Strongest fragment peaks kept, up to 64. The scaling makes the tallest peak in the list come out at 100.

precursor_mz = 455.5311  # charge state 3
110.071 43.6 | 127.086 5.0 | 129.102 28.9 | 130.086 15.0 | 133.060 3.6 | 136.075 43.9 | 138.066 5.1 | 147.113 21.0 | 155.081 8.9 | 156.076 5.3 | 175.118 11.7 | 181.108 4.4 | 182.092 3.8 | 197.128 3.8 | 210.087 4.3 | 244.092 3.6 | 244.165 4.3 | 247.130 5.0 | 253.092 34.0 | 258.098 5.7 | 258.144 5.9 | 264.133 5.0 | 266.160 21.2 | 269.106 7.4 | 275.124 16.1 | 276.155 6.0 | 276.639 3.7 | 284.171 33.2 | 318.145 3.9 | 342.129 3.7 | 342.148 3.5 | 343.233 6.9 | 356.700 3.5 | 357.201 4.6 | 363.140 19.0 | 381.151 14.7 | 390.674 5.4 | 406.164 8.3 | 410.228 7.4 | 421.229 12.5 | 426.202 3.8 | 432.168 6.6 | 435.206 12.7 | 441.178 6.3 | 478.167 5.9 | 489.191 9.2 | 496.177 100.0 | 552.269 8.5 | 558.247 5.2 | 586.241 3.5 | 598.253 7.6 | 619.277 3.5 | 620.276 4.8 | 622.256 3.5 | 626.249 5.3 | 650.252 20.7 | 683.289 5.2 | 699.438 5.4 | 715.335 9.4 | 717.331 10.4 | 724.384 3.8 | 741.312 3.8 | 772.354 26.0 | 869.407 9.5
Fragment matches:
immonium H 110.071
internal PG-CO 127.086
y1-H2O 129.102
y1-NH3 130.086
immonium Y 136.075
y1 147.113
internal PG 155.081
internal DQ 244.092
internal HH-CO 247.130
b2 253.092
y2-H2O 266.160
internal MH 269.106
internal HH 275.124
y4(2+) 276.639
y2 284.171
internal PGY 318.145
b3-H2O 363.140
b3 381.151
internal MHH 406.164
y3 421.229
internal YMH 432.168
y7(2+) 435.206
b4-H2O 478.167
internal GYMH 489.191
b4 496.177
y4 552.269
internal PGYMH 586.241
a6 622.256
b6 650.252
y5 715.335
y6 772.354
y7 869.407
Possible sequences:
  HDQDPGYMHHK, confident, 99%
Chemical formula: C58H81N19O18S
Calculated mass: 1363.5728 Da
Share of listed intensity explained: 77%
Bond coverage: 9 of 10
Source protein: Mitochondrial cardiolipin hydrolase (PLD6, Q8N2A8)
Taxon: Homo sapiens
Measured neutral mass: 1363.571 Da
Order not fixed by the main ion series: H1-D2

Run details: The sample under study is from Homo sapiens. Sample conditions: clinical group: histologically normal; time: adult; material: ovary; extract: SDS-PAGE gel protein fractionation; method: gel fractionation, LTQ Orbitrap Elite; fraction: 21. Protease: trypsin. The fragments were produced by HCD.